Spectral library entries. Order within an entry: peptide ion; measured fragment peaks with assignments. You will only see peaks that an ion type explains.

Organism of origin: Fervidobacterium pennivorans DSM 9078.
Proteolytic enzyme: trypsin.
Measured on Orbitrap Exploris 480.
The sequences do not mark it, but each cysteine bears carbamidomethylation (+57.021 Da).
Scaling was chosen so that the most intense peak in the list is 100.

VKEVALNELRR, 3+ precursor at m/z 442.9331
175.119	14 y(1)
211.144	3 b(2)-NH3
222.656	5 y(3) 2+
228.170	6 b(2)
400.739	4 y(6) 2+
409.912	11 y(10) 3+
436.259	14 y(7) 2+
485.794	41 y(8) 2+
541.311	11 y(9)-H2O 2+
550.315	100 y(9) 2+
556.318	3 y(4)-NH3
614.361	29 y(10) 2+
783.450	4 y(6)-NH3
854.490	8 y(7)-NH3
Match confidence: high

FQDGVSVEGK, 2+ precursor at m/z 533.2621
120.080	100 Imm-F
129.102	16 y(1)-H2O
130.086	5 y(1)-NH3
147.112	13 y(1)
157.096	2 internal GV
186.123	2 y(2)-H2O
187.107	2 y(2)-NH3
204.134	9 y(2)
244.092	2 internal QD
259.107	5 b(2)-NH3
272.125	2 internal DGV
276.133	7 b(2)
315.165	5 y(3)-H2O
333.178	7 y(3)
359.156	2 internal DGVS
432.245	3 y(4)
450.723	3 y(9)-H2O 2+
519.275	10 y(5)
675.365	8 y(7)
790.391	20 y(8)
Match confidence: high

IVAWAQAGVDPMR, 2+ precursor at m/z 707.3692
143.118	4 internal VA-CO
159.092	35 Imm-W
171.113	4 internal VA
175.120	13 y(1)
185.165	57 a(2)
200.104	6 internal AQ
213.086	6 internal DP
213.160	56 b(2)
230.129	15 internal AW-CO
258.124	26 internal AW
271.142	3 internal AQA
284.198	29 b(3)
329.161	9 internal AWA
357.192	6 internal VAW
386.185	11 y(3)-NH3
403.213	100 y(3)
428.228	7 internal VAWA
457.218	4 internal AWAQ
470.278	5 b(4)
518.241	8 y(4)
541.316	5 b(5)
617.309	4 y(5)
674.331	33 y(6)
745.368	39 y(7)
855.417	5 y(8)-H2O
856.404	11 y(8)-NH3
873.427	41 y(8)
927.432	3 y(9)-NH3
944.464	73 y(9)
1130.544	31 y(10)
1201.583	51 y(11)
1300.648	5 y(12)
Match confidence: high

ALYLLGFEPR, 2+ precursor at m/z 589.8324
120.081	51 Imm-F
136.076	100 Imm-Y
143.118	9 internal LG-CO
157.133	36 a(2)
171.113	15 internal LG
175.119	9 y(1)
185.128	33 b(2)
199.180	7 internal LL-CO
227.176	7 internal LL
249.160	21 internal LY-CO
255.146	13 y(2)-NH3
272.172	40 y(2)
277.119	5 internal FE
277.152	16 internal LY
348.191	37 b(3)
390.239	4 internal LYL
461.273	5 b(4)
548.277	5 y(4)
605.302	70 y(5)
718.388	61 y(6)
831.470	28 y(7)
994.535	24 y(8)
Match confidence: high